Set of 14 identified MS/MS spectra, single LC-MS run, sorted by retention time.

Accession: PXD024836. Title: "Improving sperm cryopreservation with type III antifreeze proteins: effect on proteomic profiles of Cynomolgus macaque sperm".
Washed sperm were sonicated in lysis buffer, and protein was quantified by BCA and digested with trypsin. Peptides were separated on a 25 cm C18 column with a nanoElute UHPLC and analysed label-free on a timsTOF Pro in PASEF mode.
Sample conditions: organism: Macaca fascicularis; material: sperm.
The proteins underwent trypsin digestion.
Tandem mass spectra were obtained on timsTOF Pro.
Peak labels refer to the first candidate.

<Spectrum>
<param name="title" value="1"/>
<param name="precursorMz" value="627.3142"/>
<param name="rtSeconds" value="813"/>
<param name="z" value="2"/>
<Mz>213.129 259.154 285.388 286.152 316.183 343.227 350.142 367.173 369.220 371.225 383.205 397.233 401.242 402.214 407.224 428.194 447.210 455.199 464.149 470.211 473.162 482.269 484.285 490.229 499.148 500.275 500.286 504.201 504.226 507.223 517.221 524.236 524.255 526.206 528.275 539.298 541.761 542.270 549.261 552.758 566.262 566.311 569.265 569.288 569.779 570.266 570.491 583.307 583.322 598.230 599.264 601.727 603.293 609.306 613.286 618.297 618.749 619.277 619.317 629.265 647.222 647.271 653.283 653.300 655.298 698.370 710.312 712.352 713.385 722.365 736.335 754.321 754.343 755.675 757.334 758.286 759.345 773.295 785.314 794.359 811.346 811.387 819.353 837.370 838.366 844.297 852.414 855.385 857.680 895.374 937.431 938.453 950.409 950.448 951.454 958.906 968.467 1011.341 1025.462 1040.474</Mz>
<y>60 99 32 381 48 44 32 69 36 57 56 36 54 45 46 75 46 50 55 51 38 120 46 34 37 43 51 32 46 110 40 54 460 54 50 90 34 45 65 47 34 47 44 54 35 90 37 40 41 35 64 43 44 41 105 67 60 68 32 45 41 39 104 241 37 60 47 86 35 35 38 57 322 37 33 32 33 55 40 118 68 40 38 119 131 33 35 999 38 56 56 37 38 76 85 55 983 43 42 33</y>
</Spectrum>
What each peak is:
524.255 y(4)
653.300 y(5)
754.343 y(6)
855.385 y(7)
428.194 y(7)^2
968.467 y(8)
286.152 b(2)
500.286 b(4)
507.223 y(4)-NH3
736.335 y(6)-H2O
837.370 y(7)-H2O
838.366 y(7)-NH3
950.448 y(8)-H2O
951.454 y(8)-NH3
569.265 y(9)-NH3^2
482.269 b(4)-H2O
583.322 b(5)-H2O
712.352 b(6)-H2O
618.297 prec-H2O^2
316.183 internal ITT
350.142 internal PHD
First choice: VWITTEPHDR [99%]
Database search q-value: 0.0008

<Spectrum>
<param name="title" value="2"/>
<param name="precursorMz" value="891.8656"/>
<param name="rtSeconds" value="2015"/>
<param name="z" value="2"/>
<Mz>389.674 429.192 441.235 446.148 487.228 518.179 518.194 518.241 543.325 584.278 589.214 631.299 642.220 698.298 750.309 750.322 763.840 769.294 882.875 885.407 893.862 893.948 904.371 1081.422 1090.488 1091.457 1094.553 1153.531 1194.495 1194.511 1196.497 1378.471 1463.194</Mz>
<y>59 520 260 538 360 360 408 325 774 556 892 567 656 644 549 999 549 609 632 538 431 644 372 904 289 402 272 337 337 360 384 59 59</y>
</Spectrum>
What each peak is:
750.322 y(6)
1081.422 y(9)
1194.511 y(10)
518.194 b(4)
589.214 b(5)
904.371 b(8)
769.294 y(13)-NH3^2
882.875 prec-H2O^2
429.192 internal EAID
First choice: DLC(+57.02)EAIDSEGHSYMR [90%]
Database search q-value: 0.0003

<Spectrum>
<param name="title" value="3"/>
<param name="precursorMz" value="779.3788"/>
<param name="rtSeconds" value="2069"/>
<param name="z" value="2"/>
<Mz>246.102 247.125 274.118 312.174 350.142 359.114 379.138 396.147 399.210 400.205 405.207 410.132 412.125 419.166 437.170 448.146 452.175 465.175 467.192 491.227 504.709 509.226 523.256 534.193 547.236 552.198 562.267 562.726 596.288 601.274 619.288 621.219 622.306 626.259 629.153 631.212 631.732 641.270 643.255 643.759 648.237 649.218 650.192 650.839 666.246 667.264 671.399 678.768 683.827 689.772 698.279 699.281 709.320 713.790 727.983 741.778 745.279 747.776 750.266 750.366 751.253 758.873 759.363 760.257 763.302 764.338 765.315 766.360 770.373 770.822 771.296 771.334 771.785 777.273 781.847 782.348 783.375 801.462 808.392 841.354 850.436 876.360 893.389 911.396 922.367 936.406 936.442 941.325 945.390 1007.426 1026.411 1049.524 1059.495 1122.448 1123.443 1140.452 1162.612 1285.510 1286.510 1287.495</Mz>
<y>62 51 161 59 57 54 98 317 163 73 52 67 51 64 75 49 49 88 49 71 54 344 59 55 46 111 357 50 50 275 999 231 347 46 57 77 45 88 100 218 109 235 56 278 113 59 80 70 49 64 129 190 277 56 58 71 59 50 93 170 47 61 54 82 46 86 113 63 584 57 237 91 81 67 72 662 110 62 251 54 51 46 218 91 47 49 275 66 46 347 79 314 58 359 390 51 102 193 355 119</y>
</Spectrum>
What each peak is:
523.256 y(4)
709.320 y(6)
808.392 y(7)
936.442 y(8)
1049.524 y(9)
1162.612 y(10)
396.147 b(3)
509.226 b(4)
622.306 b(5)
750.366 b(6)
491.227 b(4)-H2O
770.373 prec-H2O^2
First choice: EEHLLQVADNFSR [99%]
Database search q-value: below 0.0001

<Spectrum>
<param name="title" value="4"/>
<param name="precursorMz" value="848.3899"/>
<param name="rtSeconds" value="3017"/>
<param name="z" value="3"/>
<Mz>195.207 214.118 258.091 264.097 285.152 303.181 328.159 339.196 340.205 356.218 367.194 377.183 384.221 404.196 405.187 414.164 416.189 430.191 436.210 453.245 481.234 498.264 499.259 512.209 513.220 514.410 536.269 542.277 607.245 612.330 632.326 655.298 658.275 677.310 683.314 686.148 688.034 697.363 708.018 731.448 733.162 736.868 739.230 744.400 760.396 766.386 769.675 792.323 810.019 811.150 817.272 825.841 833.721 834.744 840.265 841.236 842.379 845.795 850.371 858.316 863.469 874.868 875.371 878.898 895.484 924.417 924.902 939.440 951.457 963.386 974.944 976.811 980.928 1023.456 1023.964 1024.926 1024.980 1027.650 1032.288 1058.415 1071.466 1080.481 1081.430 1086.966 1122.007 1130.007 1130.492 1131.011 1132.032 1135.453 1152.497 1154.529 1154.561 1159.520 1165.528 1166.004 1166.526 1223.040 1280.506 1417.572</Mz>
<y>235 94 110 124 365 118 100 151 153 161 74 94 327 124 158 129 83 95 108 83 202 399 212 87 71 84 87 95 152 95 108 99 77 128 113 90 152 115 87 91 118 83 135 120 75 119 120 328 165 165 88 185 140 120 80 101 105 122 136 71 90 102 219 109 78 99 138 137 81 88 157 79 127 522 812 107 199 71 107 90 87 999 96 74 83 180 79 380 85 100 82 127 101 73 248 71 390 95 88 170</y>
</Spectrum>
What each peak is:
404.196 y(3)
792.323 y(6)
1280.506 y(11)
1417.572 y(12)
874.868 y(15)^2
924.417 y(16)^2
974.944 y(17)^2
1023.456 y(18)^2
1080.481 y(19)^2
1130.007 y(20)^2
1165.528 y(21)^2
214.118 b(2)
285.152 b(3)
384.221 b(4)
498.264 b(5)
632.326 b(12)^2
875.371 y(7)-H2O
1071.466 y(19)-H2O^2
367.194 b(4)-NH3
481.234 b(5)-NH3
842.379 prec-H2O^3
1023.964 y(18)^2 13C
First choice: VNAVNPTVVMTHMGQATWSDPC(+57.02)K [99%]
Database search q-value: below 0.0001

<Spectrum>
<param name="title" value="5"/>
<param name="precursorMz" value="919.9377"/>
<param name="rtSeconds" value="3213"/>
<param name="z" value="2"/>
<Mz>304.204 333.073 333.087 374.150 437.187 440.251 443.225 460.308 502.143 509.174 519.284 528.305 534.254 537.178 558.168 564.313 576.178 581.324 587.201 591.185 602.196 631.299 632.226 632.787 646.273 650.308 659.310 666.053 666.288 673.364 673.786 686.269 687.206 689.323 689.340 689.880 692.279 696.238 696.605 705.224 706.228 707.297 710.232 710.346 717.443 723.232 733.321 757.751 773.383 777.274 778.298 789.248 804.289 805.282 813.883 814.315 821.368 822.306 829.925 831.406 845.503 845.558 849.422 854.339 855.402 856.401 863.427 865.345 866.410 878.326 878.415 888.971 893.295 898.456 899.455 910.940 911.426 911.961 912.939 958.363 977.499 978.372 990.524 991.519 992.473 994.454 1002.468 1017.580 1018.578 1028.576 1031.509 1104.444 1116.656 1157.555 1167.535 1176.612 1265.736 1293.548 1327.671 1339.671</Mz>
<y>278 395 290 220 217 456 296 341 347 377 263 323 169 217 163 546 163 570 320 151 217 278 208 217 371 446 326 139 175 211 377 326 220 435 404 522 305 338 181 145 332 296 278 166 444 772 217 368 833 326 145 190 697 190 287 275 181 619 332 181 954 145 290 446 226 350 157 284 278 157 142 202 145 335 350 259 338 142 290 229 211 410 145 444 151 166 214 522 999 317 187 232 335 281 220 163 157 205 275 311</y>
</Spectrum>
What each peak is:
460.308 y(4)
717.443 y(7)
845.503 y(8)
1017.580 y(10)
1116.656 y(11)
723.232 b(6)
822.306 b(7)
705.224 b(6)-H2O
804.289 b(7)-H2O
805.282 b(7)-NH3
1104.444 b(10)-H2O
910.940 prec-H2O^2
911.426 prec-NH3^2
First choice: EGDC(+57.02)NFVATQGISSIIK [90%]
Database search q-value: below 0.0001

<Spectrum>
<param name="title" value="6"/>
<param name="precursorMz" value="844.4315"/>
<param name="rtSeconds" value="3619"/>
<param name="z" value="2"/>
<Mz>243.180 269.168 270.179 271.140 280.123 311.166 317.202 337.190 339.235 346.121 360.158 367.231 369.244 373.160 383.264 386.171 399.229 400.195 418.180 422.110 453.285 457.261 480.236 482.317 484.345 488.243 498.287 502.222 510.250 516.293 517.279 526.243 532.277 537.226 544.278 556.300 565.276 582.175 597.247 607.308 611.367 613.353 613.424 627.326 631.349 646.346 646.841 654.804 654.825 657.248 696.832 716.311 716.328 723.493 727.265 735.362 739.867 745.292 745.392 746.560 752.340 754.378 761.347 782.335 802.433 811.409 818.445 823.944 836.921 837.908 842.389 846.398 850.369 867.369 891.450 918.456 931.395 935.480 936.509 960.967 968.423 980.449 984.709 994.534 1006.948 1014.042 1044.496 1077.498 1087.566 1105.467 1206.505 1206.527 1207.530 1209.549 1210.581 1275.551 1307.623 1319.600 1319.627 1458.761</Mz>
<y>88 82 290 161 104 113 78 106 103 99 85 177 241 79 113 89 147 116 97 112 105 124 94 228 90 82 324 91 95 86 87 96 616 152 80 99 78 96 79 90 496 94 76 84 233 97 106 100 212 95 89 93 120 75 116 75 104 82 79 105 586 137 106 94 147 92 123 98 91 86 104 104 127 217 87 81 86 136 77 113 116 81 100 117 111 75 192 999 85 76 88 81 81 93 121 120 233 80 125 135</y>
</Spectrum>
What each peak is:
526.243 y(4)
752.340 y(6)
867.369 y(7)
980.449 y(8)
1077.498 y(9)
1206.527 y(10)
1319.627 y(11)
270.179 b(3)
369.244 b(4)
611.367 b(6)
383.264 internal IGVL
1207.530 y(10) 13C
First choice: VIGVLEPLDPEDYTK [99%]
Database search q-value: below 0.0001

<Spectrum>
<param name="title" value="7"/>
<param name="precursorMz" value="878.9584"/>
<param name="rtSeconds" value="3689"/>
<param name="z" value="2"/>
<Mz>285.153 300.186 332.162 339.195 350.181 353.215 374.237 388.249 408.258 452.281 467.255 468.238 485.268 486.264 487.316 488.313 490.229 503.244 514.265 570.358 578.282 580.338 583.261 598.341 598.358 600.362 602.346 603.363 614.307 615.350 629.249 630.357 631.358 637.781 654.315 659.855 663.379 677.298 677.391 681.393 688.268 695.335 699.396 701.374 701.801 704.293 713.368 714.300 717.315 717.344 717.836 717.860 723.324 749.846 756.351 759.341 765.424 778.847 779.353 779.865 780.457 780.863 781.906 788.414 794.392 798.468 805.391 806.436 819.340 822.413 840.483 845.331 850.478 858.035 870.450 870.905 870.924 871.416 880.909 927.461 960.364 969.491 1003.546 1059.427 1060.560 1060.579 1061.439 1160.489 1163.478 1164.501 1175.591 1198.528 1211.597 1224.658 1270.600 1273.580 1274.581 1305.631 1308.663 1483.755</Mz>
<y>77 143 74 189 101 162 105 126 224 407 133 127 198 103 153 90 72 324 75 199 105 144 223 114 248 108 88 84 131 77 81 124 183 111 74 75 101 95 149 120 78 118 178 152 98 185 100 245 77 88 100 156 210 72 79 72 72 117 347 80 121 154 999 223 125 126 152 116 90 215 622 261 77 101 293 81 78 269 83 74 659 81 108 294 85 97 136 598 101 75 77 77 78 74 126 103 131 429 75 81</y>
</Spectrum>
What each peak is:
388.249 y(3)
487.316 y(4)
602.346 y(5)
788.414 y(6)
1305.631 y(10)
717.344 y(11)^2
822.413 y(13)^2
452.281 b(4)
677.391 b(6)
806.436 b(7)
969.491 b(8)
1270.600 b(10)
870.450 prec-NH3^2
First choice: LPLQPQEYWDVIQK [90%]
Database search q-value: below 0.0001
Likely co-fragmented peptide: TVVGQITVDMMYGGMR (2+), giving b(3) 300.186, b(5) 485.268, y(5) 583.261, b(7) 699.396, y(6) 714.300, y(7) 845.331, y(8) 960.364, y(9) 1059.427

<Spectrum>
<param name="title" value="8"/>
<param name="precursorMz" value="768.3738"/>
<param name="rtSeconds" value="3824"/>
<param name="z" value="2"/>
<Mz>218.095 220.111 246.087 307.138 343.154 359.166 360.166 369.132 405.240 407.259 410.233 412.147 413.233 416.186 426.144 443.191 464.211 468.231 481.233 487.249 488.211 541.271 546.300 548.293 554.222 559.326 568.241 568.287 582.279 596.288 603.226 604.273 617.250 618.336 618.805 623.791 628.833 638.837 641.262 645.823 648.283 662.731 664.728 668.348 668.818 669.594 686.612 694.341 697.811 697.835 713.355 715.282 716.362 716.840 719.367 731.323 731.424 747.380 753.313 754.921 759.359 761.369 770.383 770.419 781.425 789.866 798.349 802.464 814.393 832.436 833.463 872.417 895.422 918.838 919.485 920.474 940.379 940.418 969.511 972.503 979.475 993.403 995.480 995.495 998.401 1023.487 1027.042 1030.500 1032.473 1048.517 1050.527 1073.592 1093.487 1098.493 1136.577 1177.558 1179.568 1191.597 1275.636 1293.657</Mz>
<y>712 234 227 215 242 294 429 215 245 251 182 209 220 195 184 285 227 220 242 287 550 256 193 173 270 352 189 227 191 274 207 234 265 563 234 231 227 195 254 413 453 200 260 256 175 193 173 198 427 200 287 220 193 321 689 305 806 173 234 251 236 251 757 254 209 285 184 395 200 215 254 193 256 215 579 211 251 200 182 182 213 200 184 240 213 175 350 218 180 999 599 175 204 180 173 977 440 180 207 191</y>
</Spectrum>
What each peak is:
719.367 y(6)
919.485 y(8)
1048.517 y(9)
1177.558 y(10)
645.823 y(11)^2
246.087 b(2)
359.166 b(3)
488.211 b(4)
617.250 b(5)
1030.500 y(9)-H2O
218.095 a(2)
759.359 prec-H2O^2
First choice: NMLEESLC(+57.02)ELVAK [90%]
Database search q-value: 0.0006

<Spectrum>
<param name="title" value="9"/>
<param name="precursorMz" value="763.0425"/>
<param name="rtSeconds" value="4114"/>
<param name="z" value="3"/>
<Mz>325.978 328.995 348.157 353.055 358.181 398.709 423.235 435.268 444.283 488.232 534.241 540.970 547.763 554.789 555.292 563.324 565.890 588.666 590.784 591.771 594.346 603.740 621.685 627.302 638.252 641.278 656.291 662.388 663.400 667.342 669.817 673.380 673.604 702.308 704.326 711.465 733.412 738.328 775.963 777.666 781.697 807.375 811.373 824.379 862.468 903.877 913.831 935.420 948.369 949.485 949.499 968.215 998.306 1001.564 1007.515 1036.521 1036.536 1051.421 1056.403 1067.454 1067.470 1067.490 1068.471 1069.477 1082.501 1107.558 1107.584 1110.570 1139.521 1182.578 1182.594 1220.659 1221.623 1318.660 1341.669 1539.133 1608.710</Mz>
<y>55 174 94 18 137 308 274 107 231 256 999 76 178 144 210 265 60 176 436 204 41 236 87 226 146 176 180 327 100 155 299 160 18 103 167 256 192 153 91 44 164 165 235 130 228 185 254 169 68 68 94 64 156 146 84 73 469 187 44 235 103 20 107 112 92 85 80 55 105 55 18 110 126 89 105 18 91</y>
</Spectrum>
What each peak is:
435.268 y(3)
563.324 y(4)
662.388 y(5)
862.468 y(7)
949.499 y(8)
1036.536 y(9)
1107.584 y(10)
1220.659 y(11)
824.379 b(7)
1067.490 b(9)
534.241 b(9)^2
590.784 b(10)^2
669.817 b(12)^2
423.235 y(7)-NH3^2
1318.660 y(12)-NH3
935.420 b(8)-NH3
704.326 b(13)-H2O^2
1608.710 b(15)-NH3
First choice: M(+15.99)HIPESLQDLASSEAVQFLR [90%]
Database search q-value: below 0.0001

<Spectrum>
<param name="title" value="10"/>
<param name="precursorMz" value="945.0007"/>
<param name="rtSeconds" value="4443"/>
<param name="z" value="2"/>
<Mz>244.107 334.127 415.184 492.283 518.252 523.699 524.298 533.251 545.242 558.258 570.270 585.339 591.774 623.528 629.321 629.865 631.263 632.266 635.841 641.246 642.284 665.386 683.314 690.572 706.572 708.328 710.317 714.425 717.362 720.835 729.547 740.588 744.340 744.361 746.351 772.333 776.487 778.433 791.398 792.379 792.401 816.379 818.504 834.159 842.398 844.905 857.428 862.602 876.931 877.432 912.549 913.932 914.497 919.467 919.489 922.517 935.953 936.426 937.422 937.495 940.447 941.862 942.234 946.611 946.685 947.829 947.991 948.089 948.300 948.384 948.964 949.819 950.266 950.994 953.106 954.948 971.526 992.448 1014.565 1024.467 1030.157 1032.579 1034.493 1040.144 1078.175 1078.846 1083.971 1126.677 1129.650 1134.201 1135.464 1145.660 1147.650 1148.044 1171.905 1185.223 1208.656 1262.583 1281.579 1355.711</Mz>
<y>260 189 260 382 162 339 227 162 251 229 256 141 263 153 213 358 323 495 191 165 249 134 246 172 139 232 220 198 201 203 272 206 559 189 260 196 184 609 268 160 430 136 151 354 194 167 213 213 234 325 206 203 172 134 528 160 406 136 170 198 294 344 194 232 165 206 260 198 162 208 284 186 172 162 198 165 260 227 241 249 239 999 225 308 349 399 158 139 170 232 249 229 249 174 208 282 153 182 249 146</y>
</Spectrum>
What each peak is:
492.283 y(4)
791.398 y(7)
919.489 y(8)
1032.579 y(9)
1145.660 y(10)
629.865 y(11)^2
665.386 y(12)^2
778.433 y(14)^2
631.263 b(6)
744.361 b(7)
857.428 b(8)
1014.565 y(9)-H2O
First choice: DAFPEAIIIKPSDIFGR [99%]
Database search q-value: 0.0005

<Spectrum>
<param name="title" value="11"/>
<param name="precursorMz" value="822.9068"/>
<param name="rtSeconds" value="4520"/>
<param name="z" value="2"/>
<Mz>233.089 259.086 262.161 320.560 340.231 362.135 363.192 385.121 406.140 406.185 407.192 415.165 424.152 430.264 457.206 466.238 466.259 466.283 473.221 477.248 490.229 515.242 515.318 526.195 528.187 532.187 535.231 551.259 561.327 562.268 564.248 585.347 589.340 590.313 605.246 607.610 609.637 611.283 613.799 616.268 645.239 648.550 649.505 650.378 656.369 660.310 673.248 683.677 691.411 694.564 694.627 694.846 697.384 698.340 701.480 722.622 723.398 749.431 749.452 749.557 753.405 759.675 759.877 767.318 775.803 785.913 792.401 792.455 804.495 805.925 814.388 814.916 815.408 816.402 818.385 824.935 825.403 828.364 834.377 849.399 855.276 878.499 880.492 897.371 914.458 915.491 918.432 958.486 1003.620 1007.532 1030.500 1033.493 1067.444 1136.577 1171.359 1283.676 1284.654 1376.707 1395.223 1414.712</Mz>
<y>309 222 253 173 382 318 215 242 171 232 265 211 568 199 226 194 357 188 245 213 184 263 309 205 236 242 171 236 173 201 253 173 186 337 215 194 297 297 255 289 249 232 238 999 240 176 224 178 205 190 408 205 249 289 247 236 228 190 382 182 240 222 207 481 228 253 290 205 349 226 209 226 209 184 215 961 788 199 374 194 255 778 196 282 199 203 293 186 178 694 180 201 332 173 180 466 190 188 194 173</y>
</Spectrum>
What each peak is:
466.259 y(4)
650.378 y(6)
749.452 y(7)
878.499 y(8)
1007.532 y(9)
1283.676 y(11)
362.135 b(3)
767.318 b(6)
561.327 y(5)-H2O
698.340 y(12)-NH3^2
814.388 prec-NH3^2
First choice: TMEYLEEVAITFAK [90%]
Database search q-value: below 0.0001

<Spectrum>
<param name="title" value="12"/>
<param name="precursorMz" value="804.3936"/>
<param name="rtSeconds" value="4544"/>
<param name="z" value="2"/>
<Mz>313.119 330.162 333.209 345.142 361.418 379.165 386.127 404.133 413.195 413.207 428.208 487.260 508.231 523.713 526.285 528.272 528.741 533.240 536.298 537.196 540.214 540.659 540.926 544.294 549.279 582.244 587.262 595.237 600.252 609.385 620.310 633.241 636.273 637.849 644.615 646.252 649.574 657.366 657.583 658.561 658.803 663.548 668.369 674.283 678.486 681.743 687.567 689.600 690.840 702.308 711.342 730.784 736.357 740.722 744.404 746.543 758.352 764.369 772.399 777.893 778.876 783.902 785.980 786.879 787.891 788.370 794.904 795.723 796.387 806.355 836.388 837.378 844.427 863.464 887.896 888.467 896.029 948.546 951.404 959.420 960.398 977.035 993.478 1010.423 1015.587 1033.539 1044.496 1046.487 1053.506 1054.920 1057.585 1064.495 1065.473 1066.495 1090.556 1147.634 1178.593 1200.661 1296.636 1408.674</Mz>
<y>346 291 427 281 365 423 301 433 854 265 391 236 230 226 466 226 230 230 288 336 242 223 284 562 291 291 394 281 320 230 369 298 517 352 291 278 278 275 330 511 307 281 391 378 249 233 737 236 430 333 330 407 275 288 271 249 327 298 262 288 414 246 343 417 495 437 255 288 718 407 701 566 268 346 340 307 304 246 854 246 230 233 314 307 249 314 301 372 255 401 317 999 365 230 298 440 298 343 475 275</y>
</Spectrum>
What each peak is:
636.273 y(5)
836.388 y(7)
951.404 y(8)
1064.495 y(9)
330.162 b(3)
544.294 b(5)
772.399 b(7)
1046.487 y(9)-H2O
413.195 b(4)-H2O
526.285 b(5)-H2O
744.404 a(7)
First choice: DITTLLDSLEQGM(+15.99)R [90%]
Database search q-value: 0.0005

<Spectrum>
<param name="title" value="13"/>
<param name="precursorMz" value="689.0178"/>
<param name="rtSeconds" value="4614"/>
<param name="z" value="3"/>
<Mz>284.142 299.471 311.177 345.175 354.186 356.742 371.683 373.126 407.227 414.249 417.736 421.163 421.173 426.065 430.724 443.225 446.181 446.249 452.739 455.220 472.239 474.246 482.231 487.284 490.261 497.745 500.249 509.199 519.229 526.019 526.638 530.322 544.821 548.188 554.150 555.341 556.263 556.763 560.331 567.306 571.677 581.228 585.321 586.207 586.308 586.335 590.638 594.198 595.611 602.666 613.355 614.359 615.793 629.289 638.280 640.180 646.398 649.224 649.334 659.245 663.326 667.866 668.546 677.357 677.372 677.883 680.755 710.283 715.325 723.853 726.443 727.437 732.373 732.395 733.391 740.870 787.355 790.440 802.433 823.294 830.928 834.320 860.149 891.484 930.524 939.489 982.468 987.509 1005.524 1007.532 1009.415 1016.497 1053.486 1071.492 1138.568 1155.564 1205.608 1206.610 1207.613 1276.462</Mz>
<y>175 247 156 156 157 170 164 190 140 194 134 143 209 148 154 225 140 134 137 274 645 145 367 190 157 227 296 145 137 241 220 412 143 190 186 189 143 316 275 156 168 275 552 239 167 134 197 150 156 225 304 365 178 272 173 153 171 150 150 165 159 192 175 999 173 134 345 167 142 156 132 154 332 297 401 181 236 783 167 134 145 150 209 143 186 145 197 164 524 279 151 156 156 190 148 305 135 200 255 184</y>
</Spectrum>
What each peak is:
530.322 y(4)
677.372 y(5)
790.440 y(6)
891.484 y(7)
446.249 y(7)^2
1005.524 y(8)
1205.608 y(10)
740.870 y(12)^2
472.239 b(4)
585.321 b(5)
732.395 b(6)
726.443 y(6)-CH4SO
414.249 y(7)-CH4SO^2
987.509 y(8)-H2O
732.373 y(12)-NH3^2
455.220 b(4)-NH3
567.306 b(5)-H2O
1206.610 y(10) 13C
1207.613 y(10) 13C2
First choice: TLQEIFQAENTIM(+15.99)LLER [99%]
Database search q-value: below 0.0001

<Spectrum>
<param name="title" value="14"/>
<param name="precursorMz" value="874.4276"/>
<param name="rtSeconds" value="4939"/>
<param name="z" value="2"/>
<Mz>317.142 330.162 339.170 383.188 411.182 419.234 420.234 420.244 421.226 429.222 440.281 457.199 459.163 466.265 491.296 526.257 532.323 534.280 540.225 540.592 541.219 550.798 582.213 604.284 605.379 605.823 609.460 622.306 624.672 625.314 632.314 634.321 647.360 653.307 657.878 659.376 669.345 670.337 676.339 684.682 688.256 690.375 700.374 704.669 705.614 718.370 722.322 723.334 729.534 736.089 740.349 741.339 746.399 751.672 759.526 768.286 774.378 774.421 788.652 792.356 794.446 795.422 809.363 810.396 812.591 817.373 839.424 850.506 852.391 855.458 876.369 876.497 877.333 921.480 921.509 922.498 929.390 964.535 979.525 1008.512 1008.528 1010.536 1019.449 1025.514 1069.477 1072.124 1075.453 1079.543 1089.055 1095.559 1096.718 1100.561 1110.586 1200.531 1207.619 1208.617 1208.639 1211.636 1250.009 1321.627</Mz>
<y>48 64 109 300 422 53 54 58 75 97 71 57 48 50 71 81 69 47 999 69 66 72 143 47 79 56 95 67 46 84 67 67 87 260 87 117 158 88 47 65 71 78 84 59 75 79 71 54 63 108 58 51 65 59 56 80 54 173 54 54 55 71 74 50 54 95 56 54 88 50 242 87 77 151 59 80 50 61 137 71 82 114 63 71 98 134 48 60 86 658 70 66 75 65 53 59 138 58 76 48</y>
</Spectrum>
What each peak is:
419.234 y(3)
532.323 y(4)
774.421 y(6)
921.509 y(7)
1008.528 y(8)
1095.559 y(9)
1208.639 y(10)
669.345 y(11)^2
411.182 b(4)
540.225 b(5)
653.307 b(6)
740.349 b(7)
810.396 y(14)-NH3^2
722.322 b(7)-H2O
723.334 b(7)-NH3
809.363 b(8)-H2O
383.188 a(4)
625.314 a(6)
330.162 internal ELS
First choice: (-17.03)-QDALELSSFQNIIMR [99%]
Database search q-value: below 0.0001